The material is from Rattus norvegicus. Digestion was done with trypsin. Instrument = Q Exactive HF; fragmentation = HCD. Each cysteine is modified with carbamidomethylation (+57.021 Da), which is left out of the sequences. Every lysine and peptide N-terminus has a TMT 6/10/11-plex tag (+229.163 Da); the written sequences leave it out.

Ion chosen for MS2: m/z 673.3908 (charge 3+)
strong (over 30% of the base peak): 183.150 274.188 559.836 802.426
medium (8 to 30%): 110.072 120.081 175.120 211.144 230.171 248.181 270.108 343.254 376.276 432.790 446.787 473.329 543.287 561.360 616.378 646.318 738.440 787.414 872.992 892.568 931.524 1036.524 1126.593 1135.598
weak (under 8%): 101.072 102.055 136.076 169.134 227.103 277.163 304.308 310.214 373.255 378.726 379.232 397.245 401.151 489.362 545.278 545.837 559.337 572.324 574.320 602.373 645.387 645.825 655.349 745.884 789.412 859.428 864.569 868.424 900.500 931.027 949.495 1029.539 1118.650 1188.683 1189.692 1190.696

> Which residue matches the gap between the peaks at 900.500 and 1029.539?
That is a gap of 129.039, so it matches glutamate (E) (residue mass 129.043).

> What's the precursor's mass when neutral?
2017.151 Da, found by subtracting 1.00728 from the m/z and multiplying the difference by 3.

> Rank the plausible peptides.
KTGFPEIIMPGDVR
Est. probability: 99%
Lower-ranked matches: none

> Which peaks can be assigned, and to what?
102.055 E immonium | 120.081 F immonium | 175.120 y1+ | 227.103 PE internal | 230.171 cleaved tag | 270.108 PGD internal | 274.188 y2+ | 373.255 b3++ | 401.151 MPGD internal | 446.787 b4++ | 543.287 y5+ | 559.836 b6++ | 616.378 b7++ | 738.440 b9++ | 787.414 y7+ | 864.569 a4+ | 872.992 b12++ | 892.568 b4+ | 900.500 y8+ | 1029.539 y9+ | 1126.593 y10+

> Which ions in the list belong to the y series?
y1, y2, y5, y7, y8, y9 and y10.

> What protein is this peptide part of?
Dedicator of cyto-kinesis 1 (Dock1, A0ABK0LYE1), residues 433 to 446; it is shared, with other genes numbering 1.

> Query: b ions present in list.
b3, b4, b6, b7, b9 and b12.

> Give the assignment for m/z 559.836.
Peak m/z 559.836 -> b6++: the first 6 residues (KTGFPE), charge 2+.